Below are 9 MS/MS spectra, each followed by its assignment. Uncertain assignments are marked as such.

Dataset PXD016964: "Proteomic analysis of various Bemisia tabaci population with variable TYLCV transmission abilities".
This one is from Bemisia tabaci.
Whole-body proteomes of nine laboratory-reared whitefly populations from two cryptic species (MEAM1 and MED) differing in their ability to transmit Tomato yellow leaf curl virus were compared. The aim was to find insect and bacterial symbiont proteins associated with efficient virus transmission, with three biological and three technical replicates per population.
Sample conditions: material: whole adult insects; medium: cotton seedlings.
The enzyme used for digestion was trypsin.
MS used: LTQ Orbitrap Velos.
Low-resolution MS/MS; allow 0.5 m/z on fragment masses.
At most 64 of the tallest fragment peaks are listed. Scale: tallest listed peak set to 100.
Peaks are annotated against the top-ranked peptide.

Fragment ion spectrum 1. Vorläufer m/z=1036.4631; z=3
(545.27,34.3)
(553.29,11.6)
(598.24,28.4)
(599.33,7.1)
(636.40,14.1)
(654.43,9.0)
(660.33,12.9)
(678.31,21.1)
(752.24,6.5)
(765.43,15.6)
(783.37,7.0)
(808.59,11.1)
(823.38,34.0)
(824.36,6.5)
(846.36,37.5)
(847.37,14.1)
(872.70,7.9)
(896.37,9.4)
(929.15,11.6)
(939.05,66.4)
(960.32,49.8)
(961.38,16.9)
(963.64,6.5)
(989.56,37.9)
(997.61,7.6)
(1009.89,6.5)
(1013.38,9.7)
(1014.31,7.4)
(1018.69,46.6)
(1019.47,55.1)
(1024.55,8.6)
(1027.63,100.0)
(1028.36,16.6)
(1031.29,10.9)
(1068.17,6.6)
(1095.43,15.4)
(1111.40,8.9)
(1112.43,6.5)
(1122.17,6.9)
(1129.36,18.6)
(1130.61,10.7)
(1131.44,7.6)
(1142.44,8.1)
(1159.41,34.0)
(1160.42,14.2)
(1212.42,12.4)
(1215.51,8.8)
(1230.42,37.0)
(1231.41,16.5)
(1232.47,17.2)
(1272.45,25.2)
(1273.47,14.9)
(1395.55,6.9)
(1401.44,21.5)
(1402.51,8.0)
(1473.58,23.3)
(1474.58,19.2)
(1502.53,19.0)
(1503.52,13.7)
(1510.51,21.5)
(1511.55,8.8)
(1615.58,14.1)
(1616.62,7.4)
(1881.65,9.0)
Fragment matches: y5-H2O 660.33 | y5 678.31 | y13++ 765.43 | y14++ or b15-H2O++ 808.59 | y7 846.36 | y7 isotope 847.37 | y16++ 939.05 | y17++ 989.56 | y9-H2O 1013.38 | y9 1031.29 | b10-H2O 1111.40 | b20-H2O++ 1122.17 | b10 1129.36 | b11-H2O 1212.42 | b22++ 1215.51 | b11 1230.42 | b11 isotope 1231.41
Rank 1: TIEELQQESATPYSGDYYGQPAPENYR picked at isotope +1
Reliability: weak
Competing matches: TIEELQQ(+0.98)ESATPYSGDYYGQPAPENYR, very weak; TIEELQ(+0.98)QESATPYSGDYYGQPAPENYR, very weak
The extra dalton could be deamidation or an isotope peak.

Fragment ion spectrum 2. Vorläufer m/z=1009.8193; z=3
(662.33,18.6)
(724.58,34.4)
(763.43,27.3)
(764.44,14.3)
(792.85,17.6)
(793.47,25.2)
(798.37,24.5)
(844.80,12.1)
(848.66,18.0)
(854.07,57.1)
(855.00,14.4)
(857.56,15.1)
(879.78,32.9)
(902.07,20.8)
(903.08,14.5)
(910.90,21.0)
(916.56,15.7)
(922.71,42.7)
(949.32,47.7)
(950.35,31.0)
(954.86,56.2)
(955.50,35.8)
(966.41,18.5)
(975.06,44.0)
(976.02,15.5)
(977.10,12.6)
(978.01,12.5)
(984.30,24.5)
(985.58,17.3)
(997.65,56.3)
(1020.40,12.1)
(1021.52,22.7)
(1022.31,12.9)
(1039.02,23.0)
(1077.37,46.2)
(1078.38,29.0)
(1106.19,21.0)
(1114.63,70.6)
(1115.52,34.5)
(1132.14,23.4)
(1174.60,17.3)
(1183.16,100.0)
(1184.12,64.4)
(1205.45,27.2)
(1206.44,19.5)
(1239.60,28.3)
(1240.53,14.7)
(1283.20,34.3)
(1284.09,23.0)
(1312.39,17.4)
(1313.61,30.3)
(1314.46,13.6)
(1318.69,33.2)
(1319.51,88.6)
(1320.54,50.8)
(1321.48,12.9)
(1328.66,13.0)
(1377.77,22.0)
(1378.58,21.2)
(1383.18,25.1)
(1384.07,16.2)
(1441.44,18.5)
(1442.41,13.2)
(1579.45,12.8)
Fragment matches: y5 662.33 | y12++ 724.58 | y13++ 792.85 | b7 798.37 | b14-H2O++ 844.80 | b14++ 854.07 | y14++ 857.56 | b15++ 910.90 | y7 949.32 | y7 isotope 950.35 | y24+++ 954.86 | b16++ 975.06 | b8 984.30 | y8 1020.40 | y17++ 1021.52 | b18++ 1039.02 | y9 1077.37 | y9 isotope 1078.38 | y18++ 1114.63 | b19++ 1132.14 | y19++ 1183.16 | y10 1205.45 | y10 isotope 1206.44 | y20++ 1239.60 | y21++ 1283.20 | b11 1312.39 | b22++ 1313.61 | y22++ 1318.69 | y11 1319.51 | y11 isotope 1320.54 | b23++ 1377.77 | y23++ 1383.18 | b12 1441.44 | b12 isotope 1442.41
Rank 1: YPEASLHWAQEEHKNQGAWTYVQPR picked at isotope +2
Reliability: very strong
Molecular formula: C137H193N39O40; Matched intensity: 63%

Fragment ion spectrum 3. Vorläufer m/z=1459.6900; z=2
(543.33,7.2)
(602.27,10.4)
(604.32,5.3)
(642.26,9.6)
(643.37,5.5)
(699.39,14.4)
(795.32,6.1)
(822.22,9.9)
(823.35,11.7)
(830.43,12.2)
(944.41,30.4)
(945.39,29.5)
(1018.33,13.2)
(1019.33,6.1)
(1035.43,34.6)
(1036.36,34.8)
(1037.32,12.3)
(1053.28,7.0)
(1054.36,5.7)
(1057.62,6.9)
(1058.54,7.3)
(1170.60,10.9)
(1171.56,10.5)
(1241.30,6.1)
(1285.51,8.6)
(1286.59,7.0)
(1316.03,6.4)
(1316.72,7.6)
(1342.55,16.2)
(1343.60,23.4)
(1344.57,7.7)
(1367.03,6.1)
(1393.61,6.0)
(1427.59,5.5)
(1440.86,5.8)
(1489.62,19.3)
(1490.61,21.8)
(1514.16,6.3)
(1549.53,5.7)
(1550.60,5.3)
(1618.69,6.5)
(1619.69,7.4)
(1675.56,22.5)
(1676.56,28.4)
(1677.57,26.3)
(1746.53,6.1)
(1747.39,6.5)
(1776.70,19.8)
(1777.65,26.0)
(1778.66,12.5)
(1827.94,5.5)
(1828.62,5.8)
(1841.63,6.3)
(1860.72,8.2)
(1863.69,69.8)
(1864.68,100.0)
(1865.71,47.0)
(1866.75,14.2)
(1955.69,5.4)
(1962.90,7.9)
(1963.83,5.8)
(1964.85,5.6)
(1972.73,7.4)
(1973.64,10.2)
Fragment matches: y5 543.33 | b6-H2O 602.27 | y6 642.26 | y7 699.39 | b8-H2O 822.22 | b8-NH3 823.35 | y8 830.43 | y9 944.41 | b10-H2O 1035.43 | b10-NH3 1036.36 | b10-NH3 isotope 1037.32 | b10 1053.28 | b10 isotope 1054.36 | y10 1057.62 | y11 1170.60 | b12 1241.30 | y12 1285.51 | y12 isotope 1286.59 | y25++ 1316.03 | y13 1342.55 | b14 1427.59 | y14 1489.62 | y14 isotope 1490.61 | y15 1618.69 | y15 isotope 1619.69 | y16 1675.56 | y16 isotope 1676.56 | b17 1746.53 | b17 isotope 1747.39 | y17 1776.70 | y17 isotope 1777.65 | b18-H2O 1841.63 | y18 1863.69 | b19-NH3 1955.69 | y19 1962.90 | y19 isotope 1963.83 | b19 1972.73 | b19 isotope 1973.64
Rank 1: EGVGNYGYNVSTGEFGDLINMGVLDPAK picked at isotope +2
Reliability: moderate
Competing matches: EGVGNYGYNVSTGEFGDLIN(+0.98)MGVLDPAK picked at isotope +1, very weak
The extra dalton could be deamidation or an isotope peak.

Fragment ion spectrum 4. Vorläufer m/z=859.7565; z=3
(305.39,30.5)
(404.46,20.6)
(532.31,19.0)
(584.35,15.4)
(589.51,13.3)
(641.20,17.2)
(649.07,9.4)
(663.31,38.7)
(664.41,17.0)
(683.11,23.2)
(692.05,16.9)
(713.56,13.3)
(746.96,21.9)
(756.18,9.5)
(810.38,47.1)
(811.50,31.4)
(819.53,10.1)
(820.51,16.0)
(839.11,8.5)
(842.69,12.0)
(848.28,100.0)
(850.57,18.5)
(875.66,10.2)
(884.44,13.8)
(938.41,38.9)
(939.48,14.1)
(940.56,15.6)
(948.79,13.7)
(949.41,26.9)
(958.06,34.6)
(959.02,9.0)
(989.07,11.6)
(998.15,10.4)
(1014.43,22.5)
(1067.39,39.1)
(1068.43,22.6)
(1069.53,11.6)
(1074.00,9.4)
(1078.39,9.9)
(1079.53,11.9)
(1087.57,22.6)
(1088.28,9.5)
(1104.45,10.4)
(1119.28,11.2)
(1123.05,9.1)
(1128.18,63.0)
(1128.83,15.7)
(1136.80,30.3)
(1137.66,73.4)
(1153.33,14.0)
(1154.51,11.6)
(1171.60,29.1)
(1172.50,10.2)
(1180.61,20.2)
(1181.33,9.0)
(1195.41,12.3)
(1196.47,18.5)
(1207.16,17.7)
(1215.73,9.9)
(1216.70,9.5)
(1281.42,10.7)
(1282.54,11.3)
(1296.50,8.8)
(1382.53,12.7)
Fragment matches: y5 532.31 | b5 584.35 | b11++ 641.20 | y11++ 649.07 | y6 663.31 | y6 isotope 664.41 | b12++ 692.05 | b13-H2O++ 746.96 | b13++ 756.18 | y7 or b7 810.38 | b14++ 820.51 | y15++ or b15++ 884.44 | y8 938.41 | y8 isotope 939.48 | b16++ 958.06 | b17-H2O++ 1014.43 | y9 1067.39 | y9 isotope 1068.43 | b18++ 1087.57 | y19++ 1104.45 | b19-H2O++ 1128.18 | b19++ 1136.80 | b20-H2O++ 1171.60 | b20++ 1180.61 | y10 1195.41 | b21-H2O++ 1207.16 | y11 1296.50
Rank 1: KIQTIEN(-17.03)DLDQTQEQFMQVSAK
Reliability: very weak
Competing matches: KIQTIENDLDQ(-17.03)TQEQFMQVSAK, very weak
These differ only in where the modification sits.

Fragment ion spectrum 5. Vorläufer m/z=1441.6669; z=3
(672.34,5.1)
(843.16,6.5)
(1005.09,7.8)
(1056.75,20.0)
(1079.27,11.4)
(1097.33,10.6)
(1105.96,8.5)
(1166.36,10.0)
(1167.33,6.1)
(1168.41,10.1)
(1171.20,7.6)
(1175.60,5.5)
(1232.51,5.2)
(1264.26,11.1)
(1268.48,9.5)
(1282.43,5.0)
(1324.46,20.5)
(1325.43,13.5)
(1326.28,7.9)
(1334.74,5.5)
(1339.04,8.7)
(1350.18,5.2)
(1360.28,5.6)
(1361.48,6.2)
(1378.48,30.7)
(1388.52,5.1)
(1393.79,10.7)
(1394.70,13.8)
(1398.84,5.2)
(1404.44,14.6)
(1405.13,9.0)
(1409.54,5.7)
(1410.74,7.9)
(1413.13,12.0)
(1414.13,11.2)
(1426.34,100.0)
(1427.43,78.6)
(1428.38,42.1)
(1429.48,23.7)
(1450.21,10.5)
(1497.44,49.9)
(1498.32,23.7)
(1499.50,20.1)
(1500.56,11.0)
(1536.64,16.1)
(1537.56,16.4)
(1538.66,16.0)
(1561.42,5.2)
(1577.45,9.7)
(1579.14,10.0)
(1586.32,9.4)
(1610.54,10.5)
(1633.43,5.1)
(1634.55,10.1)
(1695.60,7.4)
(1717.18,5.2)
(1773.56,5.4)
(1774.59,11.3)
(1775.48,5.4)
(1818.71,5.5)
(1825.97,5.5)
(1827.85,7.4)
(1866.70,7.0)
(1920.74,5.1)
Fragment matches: y9 1079.27 | b22++ 1105.96 | y10 1166.36 | y10 isotope 1167.33 | y23++ 1264.26 | b12 1324.46 | b12 isotope 1325.43 | y25++ 1350.18 | y26++ 1393.79 | b27++ 1413.13 | y12 1426.34 | y12 isotope 1427.43 | y13 1497.44 | y13 isotope 1498.32 | b14 1536.64 | b14 isotope 1537.56 | b30++ 1579.14 | y14 1610.54 | y15 1773.56
Rank 1: RLTDSGAMDYTIIVSATASDAAPLQYLAPYSGC(+45.99)AMGEYFR picked at isotope +1
Reliability: very weak

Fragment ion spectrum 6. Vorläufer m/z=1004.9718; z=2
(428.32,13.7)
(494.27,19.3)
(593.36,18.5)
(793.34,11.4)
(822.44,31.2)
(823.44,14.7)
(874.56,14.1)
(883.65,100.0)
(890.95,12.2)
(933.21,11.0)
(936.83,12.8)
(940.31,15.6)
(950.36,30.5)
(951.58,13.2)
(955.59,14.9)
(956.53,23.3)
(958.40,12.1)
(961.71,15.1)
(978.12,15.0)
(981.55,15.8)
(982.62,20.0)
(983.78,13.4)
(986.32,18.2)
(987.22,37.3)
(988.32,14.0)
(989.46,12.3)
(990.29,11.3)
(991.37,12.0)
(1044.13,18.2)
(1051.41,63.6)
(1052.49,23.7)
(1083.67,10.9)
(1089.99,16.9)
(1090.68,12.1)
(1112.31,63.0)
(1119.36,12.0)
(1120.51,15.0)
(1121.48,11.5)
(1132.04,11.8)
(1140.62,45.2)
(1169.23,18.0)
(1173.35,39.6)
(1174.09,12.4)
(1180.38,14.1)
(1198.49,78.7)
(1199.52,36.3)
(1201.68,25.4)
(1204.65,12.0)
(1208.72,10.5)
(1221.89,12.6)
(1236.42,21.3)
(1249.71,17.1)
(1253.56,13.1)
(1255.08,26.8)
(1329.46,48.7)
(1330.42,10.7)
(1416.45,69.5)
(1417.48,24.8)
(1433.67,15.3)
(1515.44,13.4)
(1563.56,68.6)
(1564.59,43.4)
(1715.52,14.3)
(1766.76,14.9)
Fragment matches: y4 494.27 | y5 or b6 593.36 | b8-H2O 793.34 | y7 822.44 | y7 isotope 823.44 | y16++ or y8-NH3 933.21 | b9-H2O 940.31 | y8 950.36 | b9 958.40 | y9 1051.41 | y9 isotope 1052.49 | b11-H2O 1169.23 | y10-H2O 1180.38 | y10 1198.49 | y10 isotope 1199.52 | y11 1329.46 | y11 isotope 1330.42 | y12 or b13 1416.45 | b14 1515.44 | y13 1563.56 | y13 isotope 1564.59 | b16 1715.52
Rank 1: SGSN(+0.98)VFSMFTQTQVAEFK
Reliability: strong
Molecular formula: C89H133N21O30S; Matched intensity: 44%

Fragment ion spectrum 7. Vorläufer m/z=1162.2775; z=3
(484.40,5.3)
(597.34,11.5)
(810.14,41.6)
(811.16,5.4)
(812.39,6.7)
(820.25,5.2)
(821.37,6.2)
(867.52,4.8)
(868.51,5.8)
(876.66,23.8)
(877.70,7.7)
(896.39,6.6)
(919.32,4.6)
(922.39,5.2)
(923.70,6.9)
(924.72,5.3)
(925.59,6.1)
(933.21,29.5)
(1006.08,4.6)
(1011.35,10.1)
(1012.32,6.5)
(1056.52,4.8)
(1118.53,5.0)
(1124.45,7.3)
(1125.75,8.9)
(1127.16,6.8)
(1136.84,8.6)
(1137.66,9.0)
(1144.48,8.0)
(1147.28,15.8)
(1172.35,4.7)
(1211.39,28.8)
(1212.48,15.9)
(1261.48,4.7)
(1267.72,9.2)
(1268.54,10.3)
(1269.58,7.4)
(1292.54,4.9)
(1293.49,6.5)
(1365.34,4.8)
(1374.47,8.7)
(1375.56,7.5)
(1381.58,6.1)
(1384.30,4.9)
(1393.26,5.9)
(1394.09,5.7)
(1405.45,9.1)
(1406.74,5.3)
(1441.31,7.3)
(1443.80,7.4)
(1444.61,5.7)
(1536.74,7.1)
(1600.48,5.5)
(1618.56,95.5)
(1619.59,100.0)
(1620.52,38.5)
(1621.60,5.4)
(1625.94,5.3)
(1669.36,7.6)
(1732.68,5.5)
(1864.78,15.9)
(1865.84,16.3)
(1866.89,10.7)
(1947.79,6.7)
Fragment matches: b5 or b10++ 597.34 | y13++ 810.14 | b14++ 812.39 | b15++ 876.66 | y7 896.39 | b8-NH3 919.32 | b16++ 933.21 | y8 1011.35 | y8 isotope 1012.32 | y9 1124.45 | y10 1211.39 | y10 isotope 1212.48 | b11 1292.54 | y11 1374.47 | b12 1405.45 | y24++ 1443.80 | b13 1536.74 | y13 1618.56 | y13 isotope 1619.59 | b16 1864.78 | b16 isotope 1865.84
Rank 1: IKIEIPLEEQVLMSQIPFYSIDYEEQLSK picked at isotope +2
Reliability: strong
Molecular formula: C160H252N34O50S; Matched intensity: 59%

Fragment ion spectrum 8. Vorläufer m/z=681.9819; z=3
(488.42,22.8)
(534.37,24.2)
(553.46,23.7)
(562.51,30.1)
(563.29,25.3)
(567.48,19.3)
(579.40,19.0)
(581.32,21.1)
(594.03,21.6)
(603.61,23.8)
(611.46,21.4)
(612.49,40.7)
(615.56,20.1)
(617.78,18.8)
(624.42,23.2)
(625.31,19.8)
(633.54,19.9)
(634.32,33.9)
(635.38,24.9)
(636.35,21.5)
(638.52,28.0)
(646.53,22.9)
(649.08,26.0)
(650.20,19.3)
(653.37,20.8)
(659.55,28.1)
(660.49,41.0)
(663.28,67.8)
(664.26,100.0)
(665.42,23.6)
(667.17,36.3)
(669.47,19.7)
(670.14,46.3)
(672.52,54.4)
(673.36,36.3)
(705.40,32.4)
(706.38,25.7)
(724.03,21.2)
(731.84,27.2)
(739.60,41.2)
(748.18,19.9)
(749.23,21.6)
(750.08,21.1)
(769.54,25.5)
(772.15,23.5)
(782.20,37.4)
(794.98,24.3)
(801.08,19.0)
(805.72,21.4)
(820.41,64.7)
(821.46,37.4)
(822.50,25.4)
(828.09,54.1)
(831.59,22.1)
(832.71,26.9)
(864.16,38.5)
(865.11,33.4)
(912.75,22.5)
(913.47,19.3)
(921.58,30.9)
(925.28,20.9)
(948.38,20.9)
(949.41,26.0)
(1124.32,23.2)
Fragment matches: y12++ 581.32 | y6 634.32 | y14++ 660.49 | b13++ 670.14 | y7 705.40 | b15++ 749.23 | y8 820.41 | y8 isotope 821.46 | b17++ 864.16 | b19++ 949.41
Rank 1: MPC(+47.98)MTIASNAGVDASMVVAK
Reliability: very weak

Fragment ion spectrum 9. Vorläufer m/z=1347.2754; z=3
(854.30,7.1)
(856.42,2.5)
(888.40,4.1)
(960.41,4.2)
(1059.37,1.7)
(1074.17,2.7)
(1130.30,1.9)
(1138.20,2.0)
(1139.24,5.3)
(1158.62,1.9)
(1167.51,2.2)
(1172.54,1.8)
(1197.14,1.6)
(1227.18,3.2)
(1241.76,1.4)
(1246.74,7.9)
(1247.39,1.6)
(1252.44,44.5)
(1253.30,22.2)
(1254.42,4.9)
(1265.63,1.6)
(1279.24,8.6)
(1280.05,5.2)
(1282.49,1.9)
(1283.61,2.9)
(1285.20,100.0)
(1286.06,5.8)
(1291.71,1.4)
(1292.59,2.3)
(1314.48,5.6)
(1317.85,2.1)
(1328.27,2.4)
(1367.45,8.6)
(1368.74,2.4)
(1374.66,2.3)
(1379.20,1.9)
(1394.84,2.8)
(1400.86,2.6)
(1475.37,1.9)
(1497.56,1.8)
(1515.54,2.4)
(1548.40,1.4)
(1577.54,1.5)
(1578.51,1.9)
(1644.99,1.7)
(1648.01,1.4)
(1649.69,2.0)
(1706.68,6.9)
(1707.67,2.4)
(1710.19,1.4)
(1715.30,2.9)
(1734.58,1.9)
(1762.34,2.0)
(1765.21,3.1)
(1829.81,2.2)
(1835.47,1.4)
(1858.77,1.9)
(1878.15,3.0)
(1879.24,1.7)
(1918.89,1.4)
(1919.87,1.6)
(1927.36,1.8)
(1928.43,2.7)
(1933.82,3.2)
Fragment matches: y7 856.42 | y12 1368.74
Rank 1: NGDETVQIFFNVNHSVDSEAEPEIN(+0.98)PNADNPEVELR
Reliability: very weak
Competing matches: N(+0.98)GDETVQIFFNVNHSVDSEAEPEINPNADNPEVELR, very weak; NGDETVQIFFNVN(+0.98)HSVDSEAEPEINPNADNPEVELR, very weak; NGDETVQIFFNVNHSVDSEAEPEINPN(+0.98)ADNPEVELR, very weak
These differ only in where the modification sits.